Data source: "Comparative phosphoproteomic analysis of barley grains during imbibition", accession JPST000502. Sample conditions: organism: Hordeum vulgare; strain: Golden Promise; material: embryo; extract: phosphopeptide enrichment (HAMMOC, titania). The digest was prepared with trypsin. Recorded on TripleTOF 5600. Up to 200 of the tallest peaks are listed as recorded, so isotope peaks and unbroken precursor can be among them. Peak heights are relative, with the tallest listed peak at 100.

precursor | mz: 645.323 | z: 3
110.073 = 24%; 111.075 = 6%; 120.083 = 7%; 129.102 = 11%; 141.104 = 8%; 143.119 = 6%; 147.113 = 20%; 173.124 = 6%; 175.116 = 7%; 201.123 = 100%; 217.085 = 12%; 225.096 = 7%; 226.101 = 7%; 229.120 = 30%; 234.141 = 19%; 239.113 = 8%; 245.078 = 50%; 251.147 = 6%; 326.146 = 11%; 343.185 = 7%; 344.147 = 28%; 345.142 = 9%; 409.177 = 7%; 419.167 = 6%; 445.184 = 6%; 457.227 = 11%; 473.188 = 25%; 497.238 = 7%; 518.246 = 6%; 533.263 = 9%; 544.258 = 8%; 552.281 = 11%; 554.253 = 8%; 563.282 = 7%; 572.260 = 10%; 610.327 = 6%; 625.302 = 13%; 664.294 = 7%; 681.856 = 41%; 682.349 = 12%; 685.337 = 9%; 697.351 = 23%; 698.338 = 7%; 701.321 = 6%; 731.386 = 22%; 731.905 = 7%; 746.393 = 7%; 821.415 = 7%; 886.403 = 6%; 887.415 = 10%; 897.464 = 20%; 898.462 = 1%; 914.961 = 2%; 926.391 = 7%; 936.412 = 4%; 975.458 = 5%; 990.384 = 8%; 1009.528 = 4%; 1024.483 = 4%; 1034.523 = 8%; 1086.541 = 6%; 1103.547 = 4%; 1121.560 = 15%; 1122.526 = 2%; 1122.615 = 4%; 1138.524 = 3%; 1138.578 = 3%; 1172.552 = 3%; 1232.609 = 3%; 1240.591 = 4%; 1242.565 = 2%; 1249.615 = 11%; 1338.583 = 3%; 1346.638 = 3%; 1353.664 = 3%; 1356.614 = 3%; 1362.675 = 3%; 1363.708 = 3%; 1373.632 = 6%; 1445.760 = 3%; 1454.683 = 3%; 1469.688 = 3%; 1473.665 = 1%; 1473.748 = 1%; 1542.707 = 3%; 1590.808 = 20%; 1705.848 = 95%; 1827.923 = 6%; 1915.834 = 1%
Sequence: DLDEVLQSHTVYSNVSK, probability 50% or DIDEVLQSHTVYSNVSK, probability 50%
These differ only by I and L, which have the same mass.
Precursor neutral mass: 1932.947 Da
Annotation under the best match:
ion	m/z
y1+	147.11
y2+	234.14
y6+	697.35
y8+	897.46
y9+	1034.52
y10+	1121.56
y11+	1249.62
y11++	625.30
y12+	1362.68
y12++	681.86
y13++	731.39
y14+	1590.81
y15+	1705.85
b2+	229.12
b3+	344.15
b4+	473.19
b5+	572.26
b6+	685.34
b10+	1138.52
y1-H2O+	129.10
y10-H2O+	1103.55
y10-H2O++	552.28
y11-NH3+	1232.61
b5-H2O+	554.25
b13-H2O+	1469.69
a2+	201.12
a5+	544.26
int SH	225.10
int HT	239.11
int DE	245.08
int SHT	326.15
int LDEV	457.23
H immonium	110.07
H immonium isotope	111.08
y8+ isotope	898.46